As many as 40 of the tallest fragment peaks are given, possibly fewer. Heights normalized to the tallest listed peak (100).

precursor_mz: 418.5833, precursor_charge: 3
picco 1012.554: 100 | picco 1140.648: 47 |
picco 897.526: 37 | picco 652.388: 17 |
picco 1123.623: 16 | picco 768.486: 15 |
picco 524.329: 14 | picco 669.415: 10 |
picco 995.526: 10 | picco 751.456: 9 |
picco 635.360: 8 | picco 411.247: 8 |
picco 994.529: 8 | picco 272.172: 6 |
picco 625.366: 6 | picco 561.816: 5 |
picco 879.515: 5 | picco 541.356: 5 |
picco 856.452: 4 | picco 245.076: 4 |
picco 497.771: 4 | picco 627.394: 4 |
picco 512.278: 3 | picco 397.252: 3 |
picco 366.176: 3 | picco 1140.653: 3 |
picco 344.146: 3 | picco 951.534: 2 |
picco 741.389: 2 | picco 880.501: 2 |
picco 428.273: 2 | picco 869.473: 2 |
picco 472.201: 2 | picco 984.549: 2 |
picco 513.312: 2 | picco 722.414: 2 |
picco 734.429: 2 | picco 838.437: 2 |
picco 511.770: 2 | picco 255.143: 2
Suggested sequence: LKDEVQIRPR
How sure: secure
Modifications: none
Elemental formula: C54H96N18O16
Calculated mass: 1252.7252 Da
Intensity explained: 83%
Cleavages seen: 8 of 9
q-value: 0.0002
Protein: Outer membrane protein assembly factor BamA (bamA, A0A0H3C9L0)
Protein's organism: Caulobacter vibrioides
Order not fixed by the main ion series: P9-R10
Assigned peaks:
- y2, 272.172
- y3, 428.273
- y4, 541.356
- y5, 669.415
- y6, 768.486
- y7, 897.526
- y8, 1012.554
- y9, 1140.648
- y2-NH3, 255.143
- y3-NH3, 411.247
- y4-NH3, 524.329
- y5-NH3, 652.388
- y6-NH3, 751.456
- y7-H2O, 879.515
- y7-NH3, 880.501
- y8-NH3, 995.526
- y8-H2O 2+, 497.771
- y9-NH3, 1123.623
- internal DE, 245.076
- internal DEV, 344.146
- internal DEVQ, 472.201

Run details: The sample originates from Caulobacter vibrioides NA1000. The proteins were cleaved with trypsin. Spectrometer: timsTOF Pro.